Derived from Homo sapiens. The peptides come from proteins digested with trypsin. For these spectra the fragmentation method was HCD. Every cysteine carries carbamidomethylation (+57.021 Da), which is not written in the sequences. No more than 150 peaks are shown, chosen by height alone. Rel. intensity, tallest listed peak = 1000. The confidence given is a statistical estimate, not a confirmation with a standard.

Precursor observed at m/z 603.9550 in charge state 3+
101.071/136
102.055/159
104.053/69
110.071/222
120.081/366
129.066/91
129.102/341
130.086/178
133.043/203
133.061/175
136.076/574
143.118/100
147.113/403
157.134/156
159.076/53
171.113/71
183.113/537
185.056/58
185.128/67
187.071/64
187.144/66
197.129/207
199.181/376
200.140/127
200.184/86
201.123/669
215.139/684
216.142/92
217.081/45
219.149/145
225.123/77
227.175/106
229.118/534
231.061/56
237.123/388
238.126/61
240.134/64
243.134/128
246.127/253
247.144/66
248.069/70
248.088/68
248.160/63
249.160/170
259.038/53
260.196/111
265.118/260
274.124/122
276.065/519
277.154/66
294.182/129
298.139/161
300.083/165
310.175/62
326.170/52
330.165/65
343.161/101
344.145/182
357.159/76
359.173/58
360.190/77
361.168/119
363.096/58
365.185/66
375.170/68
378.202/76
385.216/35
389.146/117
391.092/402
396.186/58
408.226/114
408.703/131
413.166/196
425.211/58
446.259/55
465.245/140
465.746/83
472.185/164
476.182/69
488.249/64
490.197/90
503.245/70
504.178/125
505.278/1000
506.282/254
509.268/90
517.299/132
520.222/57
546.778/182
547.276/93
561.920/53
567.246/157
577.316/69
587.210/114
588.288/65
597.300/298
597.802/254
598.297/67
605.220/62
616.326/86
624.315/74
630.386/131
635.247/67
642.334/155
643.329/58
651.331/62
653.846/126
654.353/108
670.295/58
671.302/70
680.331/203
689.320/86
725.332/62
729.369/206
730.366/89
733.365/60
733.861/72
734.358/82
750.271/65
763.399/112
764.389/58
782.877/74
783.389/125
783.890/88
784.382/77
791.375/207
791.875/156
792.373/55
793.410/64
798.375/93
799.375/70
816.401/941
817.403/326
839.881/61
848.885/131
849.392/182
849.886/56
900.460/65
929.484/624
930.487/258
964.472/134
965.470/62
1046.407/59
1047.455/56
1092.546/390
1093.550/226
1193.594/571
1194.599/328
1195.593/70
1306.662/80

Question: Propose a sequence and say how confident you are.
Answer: LDDCITYISSHPNFK
Confidence: 0.99
Other possibilities: none in contention

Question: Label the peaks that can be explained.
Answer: 505.28 (y(4)); 816.40 (y(7)); 215.14 (IT internal); 201.12 (a(2)); 929.48 (y(8)); 136.08 (Y immonium); 1193.59 (y(10)); 229.12 (b(2)); 276.07 (DC internal); 147.11 (y(1)); 391.09 (DDC internal); 1092.55 (y(9)); 237.12 (TY-CO internal); 120.08 (F immonium); 129.10 (y(1)-H2O); 1194.60 (y(10) isotope); 817.40 (y(7) isotope); 597.30 (y(10)^2+); 265.12 (TY internal); 930.49 (y(8) isotope); 597.80 (y(10)^2+ isotope); 506.28 (y(4) isotope); 246.13 (CI-CO internal); 1093.55 (y(9) isotope); 110.07 (H immonium); 197.13 (IT-H2O internal); 791.38 (y(13)^2+); 729.37 (y(6)); 133.04 (C(cam) immonium); 344.15 (b(3)); 546.78 (y(9)^2+); 849.39 (y(14)^2+ isotope); 130.09 (y(1)-NH3); 791.88 (y(13)^2+ isotope); 642.33 (y(5)); 465.25 (y(8)^2+); 408.70 (y(7)^2+); 848.89 (y(14)^2+); 294.18 (y(2)); 653.85 (y(11)^2+); 504.18 (b(4)); 274.12 (CI internal); 389.15 (DCI internal); 408.23 (y(3)); 654.35 (y(11)^2+ isotope); 547.28 (y(9)^2+ isotope); 216.14 (IT internal isotope); 490.20 (DCIT internal); 730.37 (y(6) isotope); 465.75 (y(8)^2+ isotope); 734.36 (y(12)^2+ isotope); 360.19 (ITY-H2O internal); 357.16 (CIT-H2O internal); 378.20 (ITY internal); 733.86 (y(12)^2+); 1195.59 (y(10) 2nd isotope); 248.07 (DC-CO internal); 476.18 (a(4)); 375.17 (CIT internal); 277.15 (y(2)-NH3); 187.14 (IT-CO internal); 365.19 (y(6)^2+); 488.25 (y(4)-NH3); 839.88 (y(14)-H2O^2+); 238.13 (TY-CO internal isotope); 359.17 (PNF internal); 425.21 (ISSH internal); 231.06 (DD internal); 849.89 (y(14)^2+ 2nd isotope); 792.37 (y(13)^2+ 2nd isotope)